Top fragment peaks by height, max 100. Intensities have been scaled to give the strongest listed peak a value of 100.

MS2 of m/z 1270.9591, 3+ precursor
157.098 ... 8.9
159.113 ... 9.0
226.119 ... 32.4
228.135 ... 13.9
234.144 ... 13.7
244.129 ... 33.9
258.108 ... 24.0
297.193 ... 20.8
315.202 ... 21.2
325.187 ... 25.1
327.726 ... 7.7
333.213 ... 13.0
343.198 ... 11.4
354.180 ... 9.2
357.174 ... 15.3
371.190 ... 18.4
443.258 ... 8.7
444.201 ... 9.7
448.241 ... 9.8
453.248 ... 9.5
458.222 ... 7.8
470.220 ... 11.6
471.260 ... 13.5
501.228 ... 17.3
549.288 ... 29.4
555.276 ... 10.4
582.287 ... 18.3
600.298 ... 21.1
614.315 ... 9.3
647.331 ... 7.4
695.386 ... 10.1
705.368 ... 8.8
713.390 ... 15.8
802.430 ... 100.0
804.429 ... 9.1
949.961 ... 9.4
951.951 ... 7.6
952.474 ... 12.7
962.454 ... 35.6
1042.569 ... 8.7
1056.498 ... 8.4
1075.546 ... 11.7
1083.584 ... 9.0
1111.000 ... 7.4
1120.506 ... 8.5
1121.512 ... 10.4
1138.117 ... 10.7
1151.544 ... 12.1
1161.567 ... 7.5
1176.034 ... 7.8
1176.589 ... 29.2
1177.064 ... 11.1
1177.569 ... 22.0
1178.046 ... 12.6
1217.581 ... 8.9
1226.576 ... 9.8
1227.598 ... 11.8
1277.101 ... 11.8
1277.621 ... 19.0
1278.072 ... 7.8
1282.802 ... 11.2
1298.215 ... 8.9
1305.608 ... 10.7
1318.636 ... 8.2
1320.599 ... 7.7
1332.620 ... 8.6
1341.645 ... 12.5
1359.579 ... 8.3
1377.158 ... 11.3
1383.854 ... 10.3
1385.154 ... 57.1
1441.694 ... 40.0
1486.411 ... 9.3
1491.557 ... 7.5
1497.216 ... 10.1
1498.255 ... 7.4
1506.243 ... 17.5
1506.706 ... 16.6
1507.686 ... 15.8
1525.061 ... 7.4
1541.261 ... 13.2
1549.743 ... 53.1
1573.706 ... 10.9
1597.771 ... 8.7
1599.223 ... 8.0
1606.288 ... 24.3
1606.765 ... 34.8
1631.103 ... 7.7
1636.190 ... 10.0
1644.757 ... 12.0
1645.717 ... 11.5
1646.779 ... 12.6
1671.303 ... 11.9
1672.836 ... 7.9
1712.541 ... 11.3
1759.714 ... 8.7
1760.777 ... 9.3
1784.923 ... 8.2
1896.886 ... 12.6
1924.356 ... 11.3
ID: VGSVQELSELSETVLETLHDAMHETLC[Carbamidomethyl]PGVTDVSK
Posterior probability: 99%
Theoretical neutral mass: 3809.8339 Da | Precursor error: +5.6 ppm | Intensity explained: 60% | From protein: Collagen alpha-3(VI) chain (Col6a3, E9PWQ3) | Residues: 1796-1830 | Observed mass: 3809.855 Da
Fragment assignments:
  157.10 b2
  226.12 b3-H2O
  228.14 int(VQ)
  234.14 y2
  244.13 b3
  258.11 int(QE)
  315.20 y3-H2O
  325.19 b4-H2O
  333.21 y3
  343.20 b4
  357.17 int(VQE)
  371.19 int(QEL)
  443.26 a5
  448.24 y4
  453.25 b5-H2O
  458.22 int(QELS)
  471.26 b5
  549.29 y5
  582.29 b6-H2O
  600.30 b6
  695.39 b7-H2O
  705.37 y7
  713.39 b7
  802.43 y8
  962.45 y9
  1075.55 y10
  1120.51 y20^2
  1176.59 y11
  1177.06 y21^2
  1177.57 y21^2+i
  1217.58 y22-H2O^2
  1226.58 y22^2
  1277.10 y23^2
  1332.62 y24-H2O^2
  1341.65 y24^2
  1385.15 y25^2
  1441.69 y26^2
  1497.22 y27-H2O^2
  1506.24 y27^2
  1549.74 y28^2
  1573.71 y14
  1597.77 y29-NH3^2
  1606.29 y29^2
  1644.76 y15
  1896.89 y17

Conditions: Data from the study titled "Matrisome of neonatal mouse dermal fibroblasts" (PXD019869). The analysed material came from Mus musculus. The study compares the protein composition of extracellular matrices deposited in vitro by neonatal mouse dermal fibroblasts from wild-type, Spag17 heterozygous and Spag17 knockout mice. Cell-derived matrices were decellularized and analysed by label-free LC-MS/MS proteomics. Fibroblast-derived ECM decellularized (Triton X-100, ammonium hydroxide), solubilized in 8 M urea/DTT, deglycosylated, Lys-C/trypsin digested; nanoLC C18 120-min gradient, Orbitrap Velos Pro, data-dependent top-10 HCD. Sample conditions: material: extracellular matrix deposited by neonatal dermal fibroblasts; genotype: wild type; extract: decellularized matrix, urea solubilized, deglycosylated, Lys-C/trypsin digest. Peptides were produced with trypsin as the protease. Instrument used: LTQ Orbitrap Velos.